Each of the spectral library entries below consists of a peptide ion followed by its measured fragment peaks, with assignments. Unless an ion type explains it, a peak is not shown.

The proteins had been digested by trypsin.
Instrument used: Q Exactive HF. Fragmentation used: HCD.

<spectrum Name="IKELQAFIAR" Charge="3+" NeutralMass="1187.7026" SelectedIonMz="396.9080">
<mz_array>577.345 506.307 371.229 359.241 246.156 229.131 175.119 120.081</mz_array>
<intensity_array>28 31 9 41 26 11 40 100</intensity_array>
<ann>"y5" "y4" "b3" "y3" "y2" "y2-NH3" "y1" "imm. F"</ann>
</spectrum>
Confidence: 0.99

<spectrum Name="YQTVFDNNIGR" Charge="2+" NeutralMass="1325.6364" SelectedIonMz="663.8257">
<mz_array>1035.530 934.486 835.404 688.346 573.309 292.131 175.119 136.077 120.082</mz_array>
<intensity_array>61 26 46 19 19 32 100 73 45</intensity_array>
<ann>"y9" "y8" "y7" "y6" "y5" "b2" "y1" "imm. Y" "imm. F"</ann>
</spectrum>
Confidence: 0.99

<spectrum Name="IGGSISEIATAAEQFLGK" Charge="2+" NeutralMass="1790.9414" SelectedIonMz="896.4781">
<mz_array>1364.709 1278.676 1277.677 1148.627 1035.550 964.515 863.458 792.423 721.390 644.321 626.312 592.343 464.292 330.168 317.218 315.167 312.156 297.157 287.174 228.137 204.136 171.113 120.081</mz_array>
<intensity_array>70 24 18 51 100 60 45 32 29 18 38 19 25 17 18 59 15 67 24 23 28 12 12</intensity_array>
<ann>"y13" "y12 iso1" "y12" "y11" "y10" "y9" "y8" "y7" "y6" "b7" "b7-H2O" "y5" "y4" "int(ISE)" "y3" "b4" "int(ISE-H2O)" "b4-H2O" "a4" "b3" "y2" "b2" "imm. F"</ann>
</spectrum>
Confidence: 0.99